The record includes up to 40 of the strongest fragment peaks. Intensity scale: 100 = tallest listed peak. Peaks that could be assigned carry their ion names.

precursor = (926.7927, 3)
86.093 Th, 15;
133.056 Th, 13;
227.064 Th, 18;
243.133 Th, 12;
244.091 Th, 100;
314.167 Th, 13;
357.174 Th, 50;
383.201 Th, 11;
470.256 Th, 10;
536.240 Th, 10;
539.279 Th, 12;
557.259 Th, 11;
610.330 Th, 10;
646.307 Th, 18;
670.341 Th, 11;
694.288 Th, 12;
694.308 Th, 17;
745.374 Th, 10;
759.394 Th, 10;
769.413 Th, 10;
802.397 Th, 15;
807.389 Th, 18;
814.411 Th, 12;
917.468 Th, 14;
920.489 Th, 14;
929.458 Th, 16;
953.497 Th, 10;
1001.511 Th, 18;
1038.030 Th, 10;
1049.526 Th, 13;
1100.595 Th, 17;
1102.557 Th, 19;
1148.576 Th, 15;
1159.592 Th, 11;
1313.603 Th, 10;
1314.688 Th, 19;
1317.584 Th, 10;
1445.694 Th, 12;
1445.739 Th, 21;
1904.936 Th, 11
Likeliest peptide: no peptide assigned
Observed mass: 2777.356 Da

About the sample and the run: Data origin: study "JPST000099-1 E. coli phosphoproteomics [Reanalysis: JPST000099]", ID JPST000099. Derived from Escherichia coli. The sample: extract: phosphopeptide enrichment. The proteins were cleaved with trypsin. The measurements were made on TripleTOF 5600.